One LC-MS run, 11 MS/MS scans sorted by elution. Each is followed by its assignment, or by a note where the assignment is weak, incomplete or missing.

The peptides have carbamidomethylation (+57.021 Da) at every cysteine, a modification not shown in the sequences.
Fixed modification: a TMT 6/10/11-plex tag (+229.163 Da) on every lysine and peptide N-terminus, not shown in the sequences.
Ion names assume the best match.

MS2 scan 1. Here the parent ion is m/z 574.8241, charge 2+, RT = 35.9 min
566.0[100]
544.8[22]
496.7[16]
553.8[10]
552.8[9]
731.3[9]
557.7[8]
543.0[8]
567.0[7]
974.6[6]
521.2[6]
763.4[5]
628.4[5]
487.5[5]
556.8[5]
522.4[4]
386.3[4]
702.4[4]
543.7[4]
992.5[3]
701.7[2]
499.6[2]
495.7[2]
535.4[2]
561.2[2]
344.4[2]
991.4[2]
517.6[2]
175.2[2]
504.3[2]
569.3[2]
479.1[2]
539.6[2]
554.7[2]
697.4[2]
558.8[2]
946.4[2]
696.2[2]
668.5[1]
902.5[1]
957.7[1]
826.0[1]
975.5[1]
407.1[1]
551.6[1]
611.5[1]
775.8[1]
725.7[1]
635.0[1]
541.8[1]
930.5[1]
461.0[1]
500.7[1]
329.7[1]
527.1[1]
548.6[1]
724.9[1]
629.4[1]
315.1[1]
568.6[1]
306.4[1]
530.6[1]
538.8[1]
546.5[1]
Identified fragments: 521.2 = y4, 763.4 = y6, 386.3 = b1, 499.6 = b2, 628.4 = b3, 974.6 = b6, 566.0 = prec-H2O++, 629.4 = b3 isotope, 975.5 = b6 isotope
Top hit: RLENTMR - 0.80; or another sequence or form - 0.20

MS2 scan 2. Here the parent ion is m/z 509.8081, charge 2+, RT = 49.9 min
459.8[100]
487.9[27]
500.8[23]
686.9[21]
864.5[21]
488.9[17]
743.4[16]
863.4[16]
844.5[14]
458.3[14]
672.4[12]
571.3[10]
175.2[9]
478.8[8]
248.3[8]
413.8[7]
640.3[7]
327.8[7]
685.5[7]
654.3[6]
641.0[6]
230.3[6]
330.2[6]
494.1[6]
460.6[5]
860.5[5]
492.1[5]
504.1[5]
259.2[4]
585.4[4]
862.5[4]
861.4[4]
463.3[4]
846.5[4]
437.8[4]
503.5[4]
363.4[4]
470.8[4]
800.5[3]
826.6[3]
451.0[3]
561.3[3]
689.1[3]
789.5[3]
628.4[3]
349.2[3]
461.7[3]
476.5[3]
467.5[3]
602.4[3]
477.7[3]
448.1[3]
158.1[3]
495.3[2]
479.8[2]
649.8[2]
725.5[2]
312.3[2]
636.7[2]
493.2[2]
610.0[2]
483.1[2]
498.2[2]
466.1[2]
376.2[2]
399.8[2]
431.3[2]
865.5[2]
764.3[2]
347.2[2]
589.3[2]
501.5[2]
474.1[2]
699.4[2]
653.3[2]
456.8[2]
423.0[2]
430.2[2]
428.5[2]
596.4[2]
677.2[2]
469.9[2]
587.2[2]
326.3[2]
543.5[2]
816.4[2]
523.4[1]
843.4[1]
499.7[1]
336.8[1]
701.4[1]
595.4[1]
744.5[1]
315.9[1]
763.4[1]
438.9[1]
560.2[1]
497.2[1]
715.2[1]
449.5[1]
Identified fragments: no ion series assigned
Top hit: no reliable match

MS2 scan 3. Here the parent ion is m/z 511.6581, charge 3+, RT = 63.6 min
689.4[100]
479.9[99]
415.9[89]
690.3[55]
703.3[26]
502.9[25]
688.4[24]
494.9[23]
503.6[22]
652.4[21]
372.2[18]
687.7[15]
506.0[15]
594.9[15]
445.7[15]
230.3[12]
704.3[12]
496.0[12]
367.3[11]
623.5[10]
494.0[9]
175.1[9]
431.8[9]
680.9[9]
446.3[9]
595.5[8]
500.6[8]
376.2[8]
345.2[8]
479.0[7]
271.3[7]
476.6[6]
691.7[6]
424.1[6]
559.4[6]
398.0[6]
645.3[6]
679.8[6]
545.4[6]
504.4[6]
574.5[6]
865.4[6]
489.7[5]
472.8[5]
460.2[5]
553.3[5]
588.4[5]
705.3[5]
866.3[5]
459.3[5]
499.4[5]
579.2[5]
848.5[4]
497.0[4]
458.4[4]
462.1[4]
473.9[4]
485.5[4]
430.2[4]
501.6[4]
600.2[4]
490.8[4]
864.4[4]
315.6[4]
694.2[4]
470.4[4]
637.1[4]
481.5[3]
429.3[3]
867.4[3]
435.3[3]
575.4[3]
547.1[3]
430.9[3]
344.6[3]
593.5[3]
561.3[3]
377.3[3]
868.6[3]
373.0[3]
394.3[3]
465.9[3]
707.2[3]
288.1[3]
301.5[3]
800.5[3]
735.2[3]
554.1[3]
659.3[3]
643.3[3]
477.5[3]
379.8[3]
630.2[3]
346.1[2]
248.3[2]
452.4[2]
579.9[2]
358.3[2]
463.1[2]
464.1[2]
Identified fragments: 175.1 = y1, 288.1 = y2, 345.2 = y3, 800.5 = y7, 367.3 = b4++, 594.9 = b8++, 623.5 = b9++, 415.9 = b9+++
Top hit: LYARLSRVGLR - 0.90

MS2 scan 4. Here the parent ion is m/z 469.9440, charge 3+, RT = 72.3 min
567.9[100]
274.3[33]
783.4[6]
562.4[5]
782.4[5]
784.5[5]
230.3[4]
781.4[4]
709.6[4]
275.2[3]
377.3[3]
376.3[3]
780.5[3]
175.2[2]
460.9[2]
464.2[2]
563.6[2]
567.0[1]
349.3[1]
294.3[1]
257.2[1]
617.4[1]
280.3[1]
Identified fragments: 274.3 = y2, 567.9 = b6++
Top hit: KPGMFDVR - 0.60; or another sequence or form - 0.40

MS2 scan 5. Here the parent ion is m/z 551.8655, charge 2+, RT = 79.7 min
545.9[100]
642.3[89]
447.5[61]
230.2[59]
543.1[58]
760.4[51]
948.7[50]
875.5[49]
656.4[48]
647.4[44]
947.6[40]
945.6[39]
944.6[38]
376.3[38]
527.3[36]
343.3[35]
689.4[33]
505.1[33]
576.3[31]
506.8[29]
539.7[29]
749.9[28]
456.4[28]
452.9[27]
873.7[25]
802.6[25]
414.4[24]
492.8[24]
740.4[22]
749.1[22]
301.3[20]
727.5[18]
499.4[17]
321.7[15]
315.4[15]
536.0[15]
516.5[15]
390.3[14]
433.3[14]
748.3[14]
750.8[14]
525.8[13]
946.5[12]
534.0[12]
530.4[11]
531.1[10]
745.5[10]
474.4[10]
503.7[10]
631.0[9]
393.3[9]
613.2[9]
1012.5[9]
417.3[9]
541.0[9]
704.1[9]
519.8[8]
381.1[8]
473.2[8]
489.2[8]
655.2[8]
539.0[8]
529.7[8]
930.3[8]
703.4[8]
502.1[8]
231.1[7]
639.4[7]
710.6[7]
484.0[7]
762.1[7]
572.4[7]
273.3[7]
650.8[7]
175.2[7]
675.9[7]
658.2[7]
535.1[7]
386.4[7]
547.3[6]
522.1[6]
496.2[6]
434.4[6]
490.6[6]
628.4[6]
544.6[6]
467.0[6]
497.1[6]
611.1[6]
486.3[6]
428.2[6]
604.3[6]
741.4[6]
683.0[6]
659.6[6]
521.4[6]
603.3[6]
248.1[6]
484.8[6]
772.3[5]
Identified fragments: no ion series assigned
Top hit: none found

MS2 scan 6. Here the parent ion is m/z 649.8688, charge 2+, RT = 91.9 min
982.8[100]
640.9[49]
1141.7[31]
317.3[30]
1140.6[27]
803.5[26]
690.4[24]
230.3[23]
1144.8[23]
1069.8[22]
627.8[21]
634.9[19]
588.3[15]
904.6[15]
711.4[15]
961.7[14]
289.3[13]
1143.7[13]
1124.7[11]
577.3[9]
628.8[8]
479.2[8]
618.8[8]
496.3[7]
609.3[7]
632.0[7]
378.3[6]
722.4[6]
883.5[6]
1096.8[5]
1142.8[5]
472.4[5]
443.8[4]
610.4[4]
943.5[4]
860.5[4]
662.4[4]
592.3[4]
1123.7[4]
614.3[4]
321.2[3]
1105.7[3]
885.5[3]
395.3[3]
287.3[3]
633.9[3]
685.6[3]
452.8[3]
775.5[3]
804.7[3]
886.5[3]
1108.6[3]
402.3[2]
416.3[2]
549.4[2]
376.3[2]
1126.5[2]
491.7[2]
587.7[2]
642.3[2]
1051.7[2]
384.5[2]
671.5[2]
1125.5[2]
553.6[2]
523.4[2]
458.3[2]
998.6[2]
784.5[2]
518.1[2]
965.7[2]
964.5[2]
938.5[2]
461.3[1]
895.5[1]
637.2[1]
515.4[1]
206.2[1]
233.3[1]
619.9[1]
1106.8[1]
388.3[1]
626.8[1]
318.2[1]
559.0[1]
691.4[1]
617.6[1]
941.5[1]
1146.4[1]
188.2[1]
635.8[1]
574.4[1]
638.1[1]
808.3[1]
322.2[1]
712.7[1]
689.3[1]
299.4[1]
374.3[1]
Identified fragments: 395.3 = y3, 496.3 = y4, 609.3 = y5, 722.4 = y6, 885.5 = y7, 982.8 = y8, 317.3 = b1, 577.3 = b3, 690.4 = b4, 803.5 = b5, 904.6 = b6, 961.7 = b7, 1124.7 = b8, 321.2 = y2-NH3, 378.3 = y3-NH3, 479.2 = y4-NH3, 592.3 = y5-NH3, 943.5 = b7-H2O, 289.3 = a1, 549.4 = a3, 775.5 = a5, 1096.8 = a8, 640.9 = prec-H2O++, 691.4 = b4 isotope, 804.7 = b5 isotope
Top hit: SPYLLTGYR - 0.99

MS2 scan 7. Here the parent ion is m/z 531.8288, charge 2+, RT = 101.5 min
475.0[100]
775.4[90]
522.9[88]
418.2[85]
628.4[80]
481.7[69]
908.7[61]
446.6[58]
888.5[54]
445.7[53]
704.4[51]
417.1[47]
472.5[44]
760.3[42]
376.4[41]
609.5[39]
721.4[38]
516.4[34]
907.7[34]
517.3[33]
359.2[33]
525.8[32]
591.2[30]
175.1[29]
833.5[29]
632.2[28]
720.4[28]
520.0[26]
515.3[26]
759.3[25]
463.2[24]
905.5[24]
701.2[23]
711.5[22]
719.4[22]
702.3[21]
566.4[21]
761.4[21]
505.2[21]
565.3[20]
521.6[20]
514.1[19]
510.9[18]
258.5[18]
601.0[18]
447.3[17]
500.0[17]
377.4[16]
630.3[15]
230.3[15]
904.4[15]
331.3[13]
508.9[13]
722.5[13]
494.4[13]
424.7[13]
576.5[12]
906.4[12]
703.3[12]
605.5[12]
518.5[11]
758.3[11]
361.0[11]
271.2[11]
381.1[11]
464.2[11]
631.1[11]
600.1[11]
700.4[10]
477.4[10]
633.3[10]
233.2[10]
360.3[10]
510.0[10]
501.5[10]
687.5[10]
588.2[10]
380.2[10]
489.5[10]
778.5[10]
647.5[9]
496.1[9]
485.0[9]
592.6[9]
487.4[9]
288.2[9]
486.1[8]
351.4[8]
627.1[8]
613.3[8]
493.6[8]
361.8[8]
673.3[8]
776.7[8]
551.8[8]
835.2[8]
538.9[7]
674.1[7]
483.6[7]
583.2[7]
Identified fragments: no ion series assigned
Top hit: unknown

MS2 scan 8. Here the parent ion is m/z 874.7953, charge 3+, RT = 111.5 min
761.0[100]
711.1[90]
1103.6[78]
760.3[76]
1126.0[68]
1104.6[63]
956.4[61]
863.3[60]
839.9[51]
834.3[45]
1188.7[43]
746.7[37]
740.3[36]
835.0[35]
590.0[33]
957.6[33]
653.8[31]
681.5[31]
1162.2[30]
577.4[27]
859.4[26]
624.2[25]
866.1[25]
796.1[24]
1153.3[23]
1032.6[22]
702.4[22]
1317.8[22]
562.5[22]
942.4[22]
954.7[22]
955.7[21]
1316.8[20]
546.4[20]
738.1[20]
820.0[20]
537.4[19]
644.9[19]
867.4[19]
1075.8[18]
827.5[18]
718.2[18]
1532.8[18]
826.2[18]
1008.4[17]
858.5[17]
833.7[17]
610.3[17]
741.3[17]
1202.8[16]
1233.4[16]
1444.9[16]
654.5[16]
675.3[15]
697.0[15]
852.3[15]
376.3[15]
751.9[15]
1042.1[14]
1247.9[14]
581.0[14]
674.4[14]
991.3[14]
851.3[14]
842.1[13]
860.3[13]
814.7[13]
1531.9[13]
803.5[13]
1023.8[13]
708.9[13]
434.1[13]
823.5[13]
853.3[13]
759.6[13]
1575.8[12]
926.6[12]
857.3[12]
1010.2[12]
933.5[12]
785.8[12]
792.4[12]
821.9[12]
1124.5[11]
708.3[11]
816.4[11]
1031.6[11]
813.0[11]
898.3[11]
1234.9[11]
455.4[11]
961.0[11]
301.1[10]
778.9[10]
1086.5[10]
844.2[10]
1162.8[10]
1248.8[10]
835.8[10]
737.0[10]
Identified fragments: no ion series assigned
Top hit: unidentified

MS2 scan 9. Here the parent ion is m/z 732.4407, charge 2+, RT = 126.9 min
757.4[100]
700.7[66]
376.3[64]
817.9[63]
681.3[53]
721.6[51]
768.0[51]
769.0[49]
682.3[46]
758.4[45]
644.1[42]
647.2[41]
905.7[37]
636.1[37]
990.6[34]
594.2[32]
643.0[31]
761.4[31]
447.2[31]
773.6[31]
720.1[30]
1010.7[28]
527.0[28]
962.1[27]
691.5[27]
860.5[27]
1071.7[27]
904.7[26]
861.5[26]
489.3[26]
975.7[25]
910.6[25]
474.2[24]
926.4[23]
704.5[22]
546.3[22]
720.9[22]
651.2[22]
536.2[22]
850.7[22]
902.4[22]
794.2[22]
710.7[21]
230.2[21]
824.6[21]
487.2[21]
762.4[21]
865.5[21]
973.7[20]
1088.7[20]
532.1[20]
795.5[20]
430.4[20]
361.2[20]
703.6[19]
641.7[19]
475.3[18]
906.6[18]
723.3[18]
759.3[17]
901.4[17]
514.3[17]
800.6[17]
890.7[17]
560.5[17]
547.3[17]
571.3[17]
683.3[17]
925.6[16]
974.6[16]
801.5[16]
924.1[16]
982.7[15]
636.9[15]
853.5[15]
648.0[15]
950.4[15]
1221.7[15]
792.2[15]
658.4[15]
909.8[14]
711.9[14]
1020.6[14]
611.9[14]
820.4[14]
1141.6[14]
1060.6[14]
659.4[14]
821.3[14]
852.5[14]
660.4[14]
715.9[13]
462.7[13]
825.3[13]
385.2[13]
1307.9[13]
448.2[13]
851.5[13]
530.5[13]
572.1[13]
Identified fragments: 376.3 = y1, 489.3 = y2, 560.5 = y3, 691.5 = y4, 820.4 = y5, 990.6 = y7, 361.2 = b1, 474.2 = b2, 1088.7 = b8
Top hit: MLGLEMAIK - 0.90

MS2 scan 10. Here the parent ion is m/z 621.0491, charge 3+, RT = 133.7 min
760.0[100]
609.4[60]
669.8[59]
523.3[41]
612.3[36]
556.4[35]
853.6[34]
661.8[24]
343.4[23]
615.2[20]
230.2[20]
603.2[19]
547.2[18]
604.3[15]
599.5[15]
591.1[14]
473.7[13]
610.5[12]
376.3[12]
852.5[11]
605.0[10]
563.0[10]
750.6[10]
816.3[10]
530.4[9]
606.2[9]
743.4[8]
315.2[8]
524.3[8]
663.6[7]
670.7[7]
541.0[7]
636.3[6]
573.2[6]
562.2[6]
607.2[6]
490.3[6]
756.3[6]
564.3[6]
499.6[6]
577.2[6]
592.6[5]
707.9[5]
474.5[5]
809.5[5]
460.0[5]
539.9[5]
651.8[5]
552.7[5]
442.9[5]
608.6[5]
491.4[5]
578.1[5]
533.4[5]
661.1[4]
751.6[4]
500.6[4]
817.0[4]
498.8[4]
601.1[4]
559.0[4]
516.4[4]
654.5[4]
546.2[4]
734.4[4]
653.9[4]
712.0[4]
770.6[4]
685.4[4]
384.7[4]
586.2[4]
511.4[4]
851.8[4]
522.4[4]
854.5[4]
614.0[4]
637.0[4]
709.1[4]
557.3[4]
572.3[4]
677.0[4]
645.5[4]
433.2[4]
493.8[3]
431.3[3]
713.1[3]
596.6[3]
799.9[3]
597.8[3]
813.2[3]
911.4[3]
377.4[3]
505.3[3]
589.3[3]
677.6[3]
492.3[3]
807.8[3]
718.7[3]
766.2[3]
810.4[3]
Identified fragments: 376.3 = y1, 523.3 = y2, 750.6 = y4, 685.4 = b5, 343.4 = b5++, 556.4 = b10++, 669.8 = b12++, 743.4 = b13++, 615.2 = prec-H2O+++, 377.4 = y1 isotope, 524.3 = y2 isotope, 751.6 = y4 isotope
Top hit: AATVLAGANLNIFK - 0.90

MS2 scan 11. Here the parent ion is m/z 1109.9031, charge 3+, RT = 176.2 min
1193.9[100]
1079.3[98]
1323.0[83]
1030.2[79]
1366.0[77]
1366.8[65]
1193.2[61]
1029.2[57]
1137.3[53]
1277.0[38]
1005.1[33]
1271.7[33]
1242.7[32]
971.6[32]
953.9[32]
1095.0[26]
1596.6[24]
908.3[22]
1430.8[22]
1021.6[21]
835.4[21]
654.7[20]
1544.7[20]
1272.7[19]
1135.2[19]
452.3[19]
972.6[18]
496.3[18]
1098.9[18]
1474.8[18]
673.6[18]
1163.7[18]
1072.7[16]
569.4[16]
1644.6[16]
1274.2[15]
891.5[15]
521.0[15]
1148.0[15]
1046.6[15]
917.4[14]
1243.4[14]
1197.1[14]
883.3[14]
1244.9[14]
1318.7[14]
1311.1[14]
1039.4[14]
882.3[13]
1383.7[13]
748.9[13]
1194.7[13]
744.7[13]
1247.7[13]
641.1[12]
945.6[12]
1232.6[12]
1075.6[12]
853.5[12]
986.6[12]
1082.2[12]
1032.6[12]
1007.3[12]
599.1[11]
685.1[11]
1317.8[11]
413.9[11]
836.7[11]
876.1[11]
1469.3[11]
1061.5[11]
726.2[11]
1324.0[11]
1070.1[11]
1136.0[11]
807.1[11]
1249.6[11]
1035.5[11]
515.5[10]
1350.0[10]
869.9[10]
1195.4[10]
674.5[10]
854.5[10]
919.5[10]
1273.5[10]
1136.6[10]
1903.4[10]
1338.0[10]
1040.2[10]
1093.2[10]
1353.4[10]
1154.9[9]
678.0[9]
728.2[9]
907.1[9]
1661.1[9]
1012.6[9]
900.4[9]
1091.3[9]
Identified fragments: no ion series assigned
Top hit: not identified

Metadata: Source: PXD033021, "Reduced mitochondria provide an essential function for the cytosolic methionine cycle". Source organism: Paratrimastix pyriformis. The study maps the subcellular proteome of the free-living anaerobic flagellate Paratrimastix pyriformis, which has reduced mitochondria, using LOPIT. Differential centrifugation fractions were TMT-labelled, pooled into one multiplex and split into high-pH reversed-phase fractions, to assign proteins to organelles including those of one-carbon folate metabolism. Recorded for this sample: material: cells; tmt channels: differential centrifugation subcellular fractions (LOPIT). The digesting enzyme was trypsin. Acquired on Orbitrap Fusion with CID. Fragments were measured at unit resolution, so match them within 0.5 m/z.